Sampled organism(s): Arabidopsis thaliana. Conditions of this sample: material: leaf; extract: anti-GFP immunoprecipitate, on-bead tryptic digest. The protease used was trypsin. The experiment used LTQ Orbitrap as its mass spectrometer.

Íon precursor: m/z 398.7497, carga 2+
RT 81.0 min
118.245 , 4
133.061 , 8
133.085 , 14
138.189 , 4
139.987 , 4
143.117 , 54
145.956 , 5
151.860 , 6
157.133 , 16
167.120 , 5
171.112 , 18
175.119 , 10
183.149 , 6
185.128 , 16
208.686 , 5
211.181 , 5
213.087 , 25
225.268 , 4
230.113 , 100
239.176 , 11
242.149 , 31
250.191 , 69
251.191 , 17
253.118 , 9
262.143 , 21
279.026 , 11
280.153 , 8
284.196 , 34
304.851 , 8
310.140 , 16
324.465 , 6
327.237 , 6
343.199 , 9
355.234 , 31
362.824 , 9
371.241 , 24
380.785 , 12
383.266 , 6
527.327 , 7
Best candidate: AVALVLPN
P(correct): 99%
Elemental formula: C37H65N9O10 | Error: -0.7 ppm | Bonds covered: 6 of 7
What each peak is: 133.061 = y1+, 143.117 = a2+, 157.133 = int. AL-CO, 171.112 = b2+, 185.128 = int. AL, 213.087 = y2-NH3+, 230.113 = y2+, 242.149 = b3+, 284.196 = int. VAL, 327.237 = a4+, 343.199 = y3+, 355.234 = b4+, 383.266 = int. VALV